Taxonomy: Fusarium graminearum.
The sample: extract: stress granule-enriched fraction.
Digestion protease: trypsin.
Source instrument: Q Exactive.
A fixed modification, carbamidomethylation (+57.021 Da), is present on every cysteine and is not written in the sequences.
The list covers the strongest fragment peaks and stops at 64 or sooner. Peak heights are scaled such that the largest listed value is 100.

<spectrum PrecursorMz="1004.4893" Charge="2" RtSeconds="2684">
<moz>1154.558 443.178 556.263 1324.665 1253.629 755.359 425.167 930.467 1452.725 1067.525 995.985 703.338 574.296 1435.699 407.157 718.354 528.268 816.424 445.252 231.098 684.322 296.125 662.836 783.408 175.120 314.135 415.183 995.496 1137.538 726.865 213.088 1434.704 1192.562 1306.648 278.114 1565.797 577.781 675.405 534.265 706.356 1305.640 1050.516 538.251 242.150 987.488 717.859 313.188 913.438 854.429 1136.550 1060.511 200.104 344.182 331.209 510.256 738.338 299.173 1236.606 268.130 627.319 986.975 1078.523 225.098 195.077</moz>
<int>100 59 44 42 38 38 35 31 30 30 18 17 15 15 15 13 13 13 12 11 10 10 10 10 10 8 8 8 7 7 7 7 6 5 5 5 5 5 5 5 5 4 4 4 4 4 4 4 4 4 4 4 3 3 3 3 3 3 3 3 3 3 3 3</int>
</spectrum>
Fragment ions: 175.12 [y1 +R], 331.21 [y3 +GV], 445.25 [y4 +N], 574.30 [y5 +E], 703.34 [y6 +E], 816.42 [y7 +I], 930.47 [y8 +N], 1067.53 [y9 +H], 534.27 [y9 2+], 1154.56 [y10 +S], 577.78 [y10 2+], 1253.63 [y11 +V], 627.32 [y11 2+], 1324.67 [y12 +A], 662.84 [y12 2+], 1452.73 [y13 +Q], 726.87 [y13 2+], 1565.80 [y14 +I], 783.41 [y14 2+], 213.09 [b2 +(pyro)-QT], 314.14 [b3 +T], 443.18 [b4 +E], 556.26 [b5 +I], 684.32 [b6 +Q], 755.36 [b7 +A], 854.43 [b8 +V], 1078.52 [b10 +SH], 1192.56 [b11 +N], 1305.64 [b12 +I], 913.44 [y8-NH3], 1136.55 [y10-H2O], 1137.54 [y10-NH3], 1236.61 [y11-NH3], 1306.65 [y12-H2O], 1435.70 [y13-NH3], 718.35 [y13-NH3 2+], 195.08 [b2-H2O], 296.13 [b3-H2O], 425.17 [b4-H2O], 538.25 [b5-H2O], 738.34 [b7-NH3], 1060.51 [b10-H2O], 415.18 [a4], 528.27 [a5], 995.50 [precursor-H2O 2+], 995.99 [precursor-NH3 2+], 200.10 [int(QA)], 225.10 [int(SH)], 231.10 [int(TE)], 242.15 [int(IQ)], 299.17 [int(QAV)], 313.19 [int(IQA)], 344.18 [int(TEI)]
Possible sequences:
#1 (pyro)-QTTEIQAVSHNIEENGVR, probability 99%
Modified residues: cyclisation to pyroglutamate on the N-terminus | Error: -0.8 ppm | Share of listed intensity explained: 93% | Bond coverage: 15 of 17 | Protein: Septin-type G domain-containing protein (FUG_LOCUS355997, A0A2H3FXA9) | Observed mass: 2006.964 Da